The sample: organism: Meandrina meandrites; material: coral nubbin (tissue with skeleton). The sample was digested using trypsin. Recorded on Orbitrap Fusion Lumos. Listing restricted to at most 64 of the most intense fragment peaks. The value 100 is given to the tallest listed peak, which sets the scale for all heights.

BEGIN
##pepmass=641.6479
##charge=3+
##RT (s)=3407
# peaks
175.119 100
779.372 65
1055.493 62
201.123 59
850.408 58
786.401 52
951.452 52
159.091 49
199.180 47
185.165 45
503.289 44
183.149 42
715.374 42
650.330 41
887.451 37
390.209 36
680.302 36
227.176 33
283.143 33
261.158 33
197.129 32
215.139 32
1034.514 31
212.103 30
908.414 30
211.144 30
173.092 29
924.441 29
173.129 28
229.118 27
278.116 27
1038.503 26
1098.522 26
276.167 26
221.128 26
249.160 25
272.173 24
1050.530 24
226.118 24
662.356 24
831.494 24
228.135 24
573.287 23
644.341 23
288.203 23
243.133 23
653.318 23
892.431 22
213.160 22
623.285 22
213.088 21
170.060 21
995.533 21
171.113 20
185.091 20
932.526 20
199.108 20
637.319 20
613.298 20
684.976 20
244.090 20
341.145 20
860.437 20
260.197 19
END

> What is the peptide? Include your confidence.
ATGYGLVYFTAEM[Oxidation]LNTR (99%)

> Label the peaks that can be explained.
175.119: y1, 779.372: y6, 850.408: y7, 951.452: y8, 503.289: y4, 715.374: y6-64, 650.330: y5, 390.209: y3, 212.103: b3-18, 173.092: b2, 1098.522: y9, 276.167: y2, 662.356: b7, 644.341: b7-18

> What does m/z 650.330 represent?
Ion: y5. m/z: 650.330. Corresponds to the last 5 residues (MLNTR), charge 1+.